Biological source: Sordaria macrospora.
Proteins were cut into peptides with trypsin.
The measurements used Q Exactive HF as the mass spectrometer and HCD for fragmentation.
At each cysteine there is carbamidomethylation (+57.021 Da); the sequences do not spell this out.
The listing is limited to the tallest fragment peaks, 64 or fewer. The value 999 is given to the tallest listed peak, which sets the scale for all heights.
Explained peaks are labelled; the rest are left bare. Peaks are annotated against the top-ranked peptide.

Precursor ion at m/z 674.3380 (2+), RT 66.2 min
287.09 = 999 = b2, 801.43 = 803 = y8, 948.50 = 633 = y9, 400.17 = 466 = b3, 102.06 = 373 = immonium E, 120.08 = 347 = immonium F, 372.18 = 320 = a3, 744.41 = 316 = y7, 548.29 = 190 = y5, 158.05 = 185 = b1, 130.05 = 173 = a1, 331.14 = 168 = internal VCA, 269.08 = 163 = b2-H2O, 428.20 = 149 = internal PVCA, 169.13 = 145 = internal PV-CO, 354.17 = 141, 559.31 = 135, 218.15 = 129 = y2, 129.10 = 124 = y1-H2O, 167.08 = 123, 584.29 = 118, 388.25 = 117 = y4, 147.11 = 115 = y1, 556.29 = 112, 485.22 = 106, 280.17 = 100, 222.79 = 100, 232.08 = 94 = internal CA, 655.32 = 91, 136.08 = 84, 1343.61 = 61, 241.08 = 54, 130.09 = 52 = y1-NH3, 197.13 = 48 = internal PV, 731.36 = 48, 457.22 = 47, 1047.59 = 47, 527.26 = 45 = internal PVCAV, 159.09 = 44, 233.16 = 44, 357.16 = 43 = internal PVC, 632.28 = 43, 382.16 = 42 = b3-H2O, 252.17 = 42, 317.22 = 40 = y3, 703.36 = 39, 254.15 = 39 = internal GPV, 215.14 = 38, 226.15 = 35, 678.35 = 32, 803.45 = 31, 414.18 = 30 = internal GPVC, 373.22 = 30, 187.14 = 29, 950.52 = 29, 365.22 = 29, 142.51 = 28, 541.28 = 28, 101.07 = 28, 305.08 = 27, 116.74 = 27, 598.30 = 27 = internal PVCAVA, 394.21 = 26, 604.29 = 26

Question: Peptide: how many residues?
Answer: The peptide has 12 residues.

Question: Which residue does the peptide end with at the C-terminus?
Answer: The residue is lysine (K).

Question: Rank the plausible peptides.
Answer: [Formyl]-EEIFGPVCAVAK
Conf.: 90%

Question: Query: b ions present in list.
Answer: b1, b2 and b3.

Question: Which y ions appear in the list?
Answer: y1, y2, y3, y4, y5, y7, y8 and y9.